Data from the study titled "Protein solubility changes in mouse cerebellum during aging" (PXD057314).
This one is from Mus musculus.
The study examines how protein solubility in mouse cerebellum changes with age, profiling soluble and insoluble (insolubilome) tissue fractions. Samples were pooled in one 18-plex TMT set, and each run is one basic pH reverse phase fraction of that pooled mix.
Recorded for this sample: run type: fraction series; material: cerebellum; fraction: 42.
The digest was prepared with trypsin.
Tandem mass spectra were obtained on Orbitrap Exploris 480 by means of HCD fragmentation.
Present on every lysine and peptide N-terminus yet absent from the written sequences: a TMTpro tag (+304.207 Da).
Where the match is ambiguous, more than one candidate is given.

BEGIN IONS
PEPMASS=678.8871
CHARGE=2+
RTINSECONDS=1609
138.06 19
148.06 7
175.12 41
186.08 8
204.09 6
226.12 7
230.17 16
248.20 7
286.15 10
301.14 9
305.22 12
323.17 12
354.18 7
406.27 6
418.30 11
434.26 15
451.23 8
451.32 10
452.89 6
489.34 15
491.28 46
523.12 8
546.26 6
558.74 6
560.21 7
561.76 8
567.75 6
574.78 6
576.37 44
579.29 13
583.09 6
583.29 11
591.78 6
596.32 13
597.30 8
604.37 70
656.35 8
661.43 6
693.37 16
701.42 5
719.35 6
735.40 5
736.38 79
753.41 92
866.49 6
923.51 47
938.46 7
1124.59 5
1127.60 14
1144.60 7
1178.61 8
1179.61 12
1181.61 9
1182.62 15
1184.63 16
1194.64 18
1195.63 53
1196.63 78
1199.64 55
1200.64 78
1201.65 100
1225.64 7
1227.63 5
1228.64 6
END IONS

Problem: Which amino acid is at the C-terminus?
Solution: That is arginine (R).

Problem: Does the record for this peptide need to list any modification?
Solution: No, nothing to report.

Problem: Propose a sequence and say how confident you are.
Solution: EGIPPQQQR
Reliability: 99%
Competing matches: none found

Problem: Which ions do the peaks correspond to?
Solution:
175.12	y1+
286.15	y2-NH3+
305.22	tag ion
323.17	int PPQ
354.18	int PQQ
406.27	a1+
434.26	b1+
451.23	int PPQQ
491.28	b2+
576.37	a3+
579.29	int PPQQQ
604.37	b3+
656.35	y5+
701.42	b4+
736.38	y6-NH3+
753.41	y6+
866.49	y7+
923.51	y8+

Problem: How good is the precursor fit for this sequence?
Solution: Against the calculated m/z of 678.8814, the error is +8.4 ppm.

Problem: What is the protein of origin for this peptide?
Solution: Ubiquitin-like protein NEDD8 (Nedd8, P29595), residues 34 to 42.